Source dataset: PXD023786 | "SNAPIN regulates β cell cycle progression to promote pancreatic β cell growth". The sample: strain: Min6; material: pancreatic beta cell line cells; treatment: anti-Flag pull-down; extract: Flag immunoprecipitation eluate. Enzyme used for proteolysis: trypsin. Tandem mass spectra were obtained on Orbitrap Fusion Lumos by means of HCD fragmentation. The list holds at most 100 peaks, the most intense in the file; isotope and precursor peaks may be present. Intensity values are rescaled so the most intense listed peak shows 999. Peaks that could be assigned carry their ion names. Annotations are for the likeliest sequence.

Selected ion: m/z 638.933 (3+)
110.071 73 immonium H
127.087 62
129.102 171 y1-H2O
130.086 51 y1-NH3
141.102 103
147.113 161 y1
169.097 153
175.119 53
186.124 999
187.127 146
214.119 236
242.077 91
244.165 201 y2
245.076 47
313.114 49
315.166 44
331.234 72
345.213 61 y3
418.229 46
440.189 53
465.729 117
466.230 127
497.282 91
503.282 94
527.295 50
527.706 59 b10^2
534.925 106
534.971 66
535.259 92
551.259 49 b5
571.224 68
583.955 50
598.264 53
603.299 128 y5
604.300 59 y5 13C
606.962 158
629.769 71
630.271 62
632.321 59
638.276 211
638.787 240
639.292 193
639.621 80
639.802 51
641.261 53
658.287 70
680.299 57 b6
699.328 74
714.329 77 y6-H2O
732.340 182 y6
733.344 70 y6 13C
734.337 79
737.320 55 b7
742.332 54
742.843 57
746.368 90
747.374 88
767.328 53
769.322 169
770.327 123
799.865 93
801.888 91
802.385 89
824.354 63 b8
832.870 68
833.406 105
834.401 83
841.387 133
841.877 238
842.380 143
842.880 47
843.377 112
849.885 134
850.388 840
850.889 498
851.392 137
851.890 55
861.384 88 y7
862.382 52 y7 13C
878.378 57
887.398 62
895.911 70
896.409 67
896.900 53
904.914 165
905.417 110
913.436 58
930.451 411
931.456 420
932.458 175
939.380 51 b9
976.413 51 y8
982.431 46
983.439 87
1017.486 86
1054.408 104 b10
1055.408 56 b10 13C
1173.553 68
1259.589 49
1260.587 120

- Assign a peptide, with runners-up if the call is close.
  LANHDEGSDDEEEETPK
Certainty: almost certain, 99%
Alternatives: none